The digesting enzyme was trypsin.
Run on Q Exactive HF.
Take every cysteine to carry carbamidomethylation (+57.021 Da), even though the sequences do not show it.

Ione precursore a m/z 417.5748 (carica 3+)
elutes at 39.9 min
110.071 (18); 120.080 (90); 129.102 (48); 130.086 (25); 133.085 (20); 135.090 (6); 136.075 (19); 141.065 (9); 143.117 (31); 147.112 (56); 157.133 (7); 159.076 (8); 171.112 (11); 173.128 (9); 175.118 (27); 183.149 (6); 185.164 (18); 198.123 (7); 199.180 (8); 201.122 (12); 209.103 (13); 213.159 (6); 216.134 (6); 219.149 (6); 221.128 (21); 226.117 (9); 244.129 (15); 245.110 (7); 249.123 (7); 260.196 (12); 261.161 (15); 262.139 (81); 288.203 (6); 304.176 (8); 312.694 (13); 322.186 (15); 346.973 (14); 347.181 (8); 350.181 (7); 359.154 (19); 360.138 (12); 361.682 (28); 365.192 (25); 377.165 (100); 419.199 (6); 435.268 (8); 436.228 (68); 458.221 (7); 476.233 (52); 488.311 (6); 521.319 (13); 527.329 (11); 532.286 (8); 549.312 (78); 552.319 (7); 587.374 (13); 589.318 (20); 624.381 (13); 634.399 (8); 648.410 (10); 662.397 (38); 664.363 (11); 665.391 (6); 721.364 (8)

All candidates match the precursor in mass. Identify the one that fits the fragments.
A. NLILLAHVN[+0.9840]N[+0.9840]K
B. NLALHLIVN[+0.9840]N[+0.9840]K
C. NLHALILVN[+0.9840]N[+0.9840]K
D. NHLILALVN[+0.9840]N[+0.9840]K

C, NLHALILVN[+0.9840]N[+0.9840]K.

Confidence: very high, 99%
Fragment ions:
- y(1), 147.11
- y(2), 262.14
- y(3), 377.17
- y(4), 476.23
- y(5), 589.32
- b(3), 365.19
- b(4), 436.23
- b(5), 549.31
- b(6), 662.40
- y(1)-H2O, 129.10
- y(1)-NH3, 130.09
- y(2)-H2O, 244.13
- y(2)-NH3, 245.11
- y(3)-H2O, 359.15
- y(3)-NH3, 360.14
- y(4)-H2O, 458.22
- b(3)-H2O, 347.18
- b(4)-NH3, 419.20
- b(5)-NH3, 532.29
- a(5), 521.32
- a(6), 634.40
- int(LV-CO), 185.16
- int(HA), 209.10
- int(LV), 213.16
- int(LHA), 322.19
- int(LHAL), 435.27
- Imm-H, 110.07